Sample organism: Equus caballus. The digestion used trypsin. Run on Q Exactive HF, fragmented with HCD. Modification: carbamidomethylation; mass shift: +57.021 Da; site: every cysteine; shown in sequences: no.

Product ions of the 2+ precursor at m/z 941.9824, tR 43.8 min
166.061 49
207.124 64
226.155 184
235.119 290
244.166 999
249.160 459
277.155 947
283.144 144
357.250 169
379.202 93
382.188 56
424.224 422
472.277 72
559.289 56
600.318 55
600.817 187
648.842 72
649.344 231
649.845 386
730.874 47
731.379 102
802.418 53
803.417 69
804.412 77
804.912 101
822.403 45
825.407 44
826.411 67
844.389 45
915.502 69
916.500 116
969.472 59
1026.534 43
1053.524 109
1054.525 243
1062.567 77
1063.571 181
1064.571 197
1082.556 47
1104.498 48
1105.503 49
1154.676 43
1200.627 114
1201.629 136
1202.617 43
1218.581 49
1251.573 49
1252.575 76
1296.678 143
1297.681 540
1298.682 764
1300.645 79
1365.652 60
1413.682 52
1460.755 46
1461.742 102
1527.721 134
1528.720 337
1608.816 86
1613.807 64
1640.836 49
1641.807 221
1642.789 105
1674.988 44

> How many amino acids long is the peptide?
Its length is 15 residues.

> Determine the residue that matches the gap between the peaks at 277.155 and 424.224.
The observed gap, 147.069, agrees with the residue mass of phenylalanine (F), 147.068.

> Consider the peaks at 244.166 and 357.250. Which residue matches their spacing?
Difference 113.084, in line with leucine or isoleucine (L/I) (residue mass 113.084).

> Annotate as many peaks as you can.
y2 244.166, y3 357.250, y4 472.277, y7 802.418, y8 915.502, y9 1062.567, y10^2 600.318, y11 1296.678, y11^2 648.842, b2 277.155, b3 424.224, y2-H2O 226.155, a2 249.160, PHF internal 382.188

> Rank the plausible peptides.
  YLFYPHFLCGIDLPK (firm)

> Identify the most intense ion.
m/z 244.166 is identified as y2, representing the last 2 residues (PK), charge 1+.

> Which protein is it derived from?
Phospholipase A2 (PLA2G10, F6YIJ4), residues 206 to 220; the same sequence is also encoded elsewhere (other genes: 1).

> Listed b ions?
b2 and b3.